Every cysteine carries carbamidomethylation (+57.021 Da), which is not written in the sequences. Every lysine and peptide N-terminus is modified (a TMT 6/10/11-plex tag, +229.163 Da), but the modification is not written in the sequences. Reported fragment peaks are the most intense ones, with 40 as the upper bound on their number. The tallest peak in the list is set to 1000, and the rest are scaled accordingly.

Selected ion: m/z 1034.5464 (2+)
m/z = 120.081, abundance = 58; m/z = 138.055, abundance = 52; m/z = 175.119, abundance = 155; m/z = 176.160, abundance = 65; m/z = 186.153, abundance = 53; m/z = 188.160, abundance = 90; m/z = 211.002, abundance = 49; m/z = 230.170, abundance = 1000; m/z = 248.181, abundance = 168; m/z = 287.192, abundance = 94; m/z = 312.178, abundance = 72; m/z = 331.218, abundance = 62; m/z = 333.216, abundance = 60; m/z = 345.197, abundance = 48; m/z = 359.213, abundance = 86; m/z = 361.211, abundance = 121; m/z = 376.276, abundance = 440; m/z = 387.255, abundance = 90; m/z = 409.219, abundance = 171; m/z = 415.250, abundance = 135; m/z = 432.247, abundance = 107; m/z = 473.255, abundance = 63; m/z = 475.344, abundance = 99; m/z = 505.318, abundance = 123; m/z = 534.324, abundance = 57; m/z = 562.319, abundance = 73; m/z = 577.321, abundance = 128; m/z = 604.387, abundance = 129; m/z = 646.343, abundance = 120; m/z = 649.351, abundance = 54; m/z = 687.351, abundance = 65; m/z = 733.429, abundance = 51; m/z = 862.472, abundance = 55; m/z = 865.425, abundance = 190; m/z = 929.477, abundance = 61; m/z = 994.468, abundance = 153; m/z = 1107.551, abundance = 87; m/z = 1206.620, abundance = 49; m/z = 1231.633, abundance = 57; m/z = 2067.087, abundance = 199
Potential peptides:
#1 GQFSTDELVEEVEK: 99%
Mods: only the fixed ones
Formula: C85[13C]8H148N18[15N]2O32
Precursor mass error: +0.2 ppm
Backbone bonds with an ion: 12 of 13
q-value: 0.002
Measured neutral mass: 2067.078 Da
Identified fragments: 120.081 [F immonium], 230.170 [cleaved tag], 287.192 [b1], 376.276 [y1], 387.255 [a2], 415.250 [b2], 505.318 [y2], 534.324 [a3], 562.319 [b3], 604.387 [y3], 649.351 [b4], 733.429 [y4], 862.472 [y5], 865.425 [b6], 994.468 [b7], 1107.551 [b8], 1206.620 [b9]

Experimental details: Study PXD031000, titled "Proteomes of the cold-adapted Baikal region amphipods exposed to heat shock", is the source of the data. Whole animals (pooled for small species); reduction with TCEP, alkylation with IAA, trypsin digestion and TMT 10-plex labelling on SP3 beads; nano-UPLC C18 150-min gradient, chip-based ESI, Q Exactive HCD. Experimental condition: organism: Eulimnogammarus cyaneus; material: whole body; mixed conditions: heat shock (24.6 °C, 24 h), control 6 °C before and after exposition, pooled reference. Digestion was done with trypsin. MS instrument: Q Exactive. Fragments with a clear isotope pattern were recalculated as singly charged ions.